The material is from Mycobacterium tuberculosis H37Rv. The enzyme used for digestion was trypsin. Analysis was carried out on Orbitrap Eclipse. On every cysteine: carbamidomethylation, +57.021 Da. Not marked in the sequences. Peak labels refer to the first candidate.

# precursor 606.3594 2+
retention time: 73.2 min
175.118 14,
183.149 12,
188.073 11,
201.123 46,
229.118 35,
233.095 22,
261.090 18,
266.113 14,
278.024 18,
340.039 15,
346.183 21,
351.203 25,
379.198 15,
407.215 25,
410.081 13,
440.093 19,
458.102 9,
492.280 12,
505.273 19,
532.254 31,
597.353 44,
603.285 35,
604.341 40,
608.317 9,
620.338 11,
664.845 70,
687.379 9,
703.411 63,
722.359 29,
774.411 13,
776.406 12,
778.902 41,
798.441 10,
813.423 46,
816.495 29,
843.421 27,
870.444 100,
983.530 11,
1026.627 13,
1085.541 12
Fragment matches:
175.118 y1+ +R
505.273 y5+
604.341 y6+ +V
703.411 y7+ +V
816.495 y8+ +L
1026.627 y10+ +PL
266.113 b3-NH3+
379.198 b4-NH3+
492.280 b5-NH3+
597.353 precursor-H2O++
Potential peptides: {"QGPLLVVTATGR": "near certain, 99%"}
PTMs: none | Formula: C53H94N16O16 | Cleavages seen: 6 of 11 | Protein: Transcription-repair-coupling factor (mfd, P9WMQ5) | Residues: 59-70 | Species: Mycobacterium tuberculosis | Observed mass: 1210.704 Da | Order not shown by the fragments: Q1-G2, P3-L4, T8-G11
Probably co-isolated: DLIGPLAADGNR (2+), giving b2+ 229.118, y3+ 346.183, y6+ 603.285, y8+ 813.423, y9+ 870.444, y10+ 983.530